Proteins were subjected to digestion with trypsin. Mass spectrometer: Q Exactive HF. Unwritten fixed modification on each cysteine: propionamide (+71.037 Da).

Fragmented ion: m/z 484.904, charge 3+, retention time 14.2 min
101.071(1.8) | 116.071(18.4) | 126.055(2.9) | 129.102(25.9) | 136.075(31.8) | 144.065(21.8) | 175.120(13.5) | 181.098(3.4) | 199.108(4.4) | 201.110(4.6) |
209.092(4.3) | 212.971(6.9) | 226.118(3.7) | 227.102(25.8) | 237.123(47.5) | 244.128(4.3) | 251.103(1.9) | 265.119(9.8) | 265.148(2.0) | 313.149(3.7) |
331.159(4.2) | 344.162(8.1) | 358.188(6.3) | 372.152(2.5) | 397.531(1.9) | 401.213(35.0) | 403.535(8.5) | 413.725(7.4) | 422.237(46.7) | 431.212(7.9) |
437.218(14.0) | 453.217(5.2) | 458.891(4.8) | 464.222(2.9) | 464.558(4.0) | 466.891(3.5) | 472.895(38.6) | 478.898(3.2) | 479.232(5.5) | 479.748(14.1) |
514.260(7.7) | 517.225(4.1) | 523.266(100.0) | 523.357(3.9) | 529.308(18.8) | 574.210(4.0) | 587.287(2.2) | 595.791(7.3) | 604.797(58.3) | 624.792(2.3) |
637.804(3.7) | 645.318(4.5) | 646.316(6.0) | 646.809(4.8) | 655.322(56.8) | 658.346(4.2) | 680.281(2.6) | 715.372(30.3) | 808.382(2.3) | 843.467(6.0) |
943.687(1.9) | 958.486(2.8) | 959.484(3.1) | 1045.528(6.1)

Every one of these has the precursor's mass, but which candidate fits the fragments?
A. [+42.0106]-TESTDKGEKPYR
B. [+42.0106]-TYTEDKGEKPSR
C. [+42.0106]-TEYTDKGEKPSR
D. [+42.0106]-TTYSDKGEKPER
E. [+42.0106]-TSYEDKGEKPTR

Final answer: D, [+42.0106]-TTYSDKGEKPER. Matched b and y ions: 3 for A, 5 for B, 3 for C, 16 for D and 3 for E.

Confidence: 0.99
Assignments:
  175.120 y1
  401.213 y3
  201.110 y3^2+
  529.308 y4
  658.346 y5
  715.372 y6
  358.188 y6^2+
  843.467 y7
  422.237 y7^2+
  958.486 y8
  479.748 y8^2+
  1045.528 y9
  523.266 y9^2+
  604.797 y10^2+
  403.535 y10^3+
  655.322 y11^2+
  437.218 y11^3+
  144.065 b1
  413.725 y7-17^2+
  514.260 y9-18^2+
  595.791 y10-18^2+
  646.316 y11-18^2+
  646.809 y11-17^2+
  227.102 b2-18
  116.071 a1
  478.898 precursor-18^3+
  479.232 precursor-17^3+
  237.123 int TY-28
  244.128 int DK
  251.103 int YS
  265.119 int TY
  313.149 int SDK-18
  331.159 int SDK
  136.075 immonium Y
  959.484 y8 isotope